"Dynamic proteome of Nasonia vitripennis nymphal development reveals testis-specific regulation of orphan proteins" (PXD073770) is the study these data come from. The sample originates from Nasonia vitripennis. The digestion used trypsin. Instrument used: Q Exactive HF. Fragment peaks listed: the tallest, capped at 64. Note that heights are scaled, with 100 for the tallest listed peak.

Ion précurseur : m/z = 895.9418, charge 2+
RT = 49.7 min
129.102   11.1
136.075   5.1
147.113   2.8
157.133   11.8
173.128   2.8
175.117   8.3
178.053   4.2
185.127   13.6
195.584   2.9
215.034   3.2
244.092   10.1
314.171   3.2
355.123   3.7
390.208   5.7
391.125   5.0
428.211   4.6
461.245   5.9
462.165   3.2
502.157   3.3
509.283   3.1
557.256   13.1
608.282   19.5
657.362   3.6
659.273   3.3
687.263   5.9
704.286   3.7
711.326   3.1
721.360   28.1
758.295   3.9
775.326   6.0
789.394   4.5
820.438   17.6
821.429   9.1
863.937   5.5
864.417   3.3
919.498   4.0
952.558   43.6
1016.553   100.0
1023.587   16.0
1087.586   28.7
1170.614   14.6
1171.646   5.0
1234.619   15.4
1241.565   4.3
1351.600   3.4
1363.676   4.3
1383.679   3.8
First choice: ALENEM[Oxidation]APVVIM[Oxidation]ATNR (very strong)
Modifications: oxidation on M6 and oxidation on M12 | Molecular formula: C74H127N21O26S2 | Precursor mass error: -0.7 ppm | Explained intensity: 82% | Source protein: RuvB-like helicase (100122898, A0A7M7H228) | Protein's organism: Nasonia vitripennis | Neutral mass: 1789.869 Da | Order not shown by the fragments: A1-L2, T14-N15
Fragment assignments: 157.133: a2, 175.117: y1, 185.127: b2, 244.092: internal EN, 314.171: b3, 390.208: y3, 391.125: internal NEM[Oxidation], 428.211: b4, 461.245: y4, 462.165: internal NEM[Oxidation]A, 557.256: b5, 608.282: y5, 657.362: y6-CH4SO, 687.263: b6-NH3, 704.286: b6, 711.326: b7-CH4SO, 721.360: y6, 758.295: b7-NH3, 775.326: b7, 820.438: y7, 863.937: parent-CH4SO 2+, 919.498: y8, 952.558: y9-CH4SO, 1016.553: y9, 1023.587: y10-CH4SO, 1087.586: y10, 1234.619: y11, 1363.676: y12, 1383.679: b13-H2O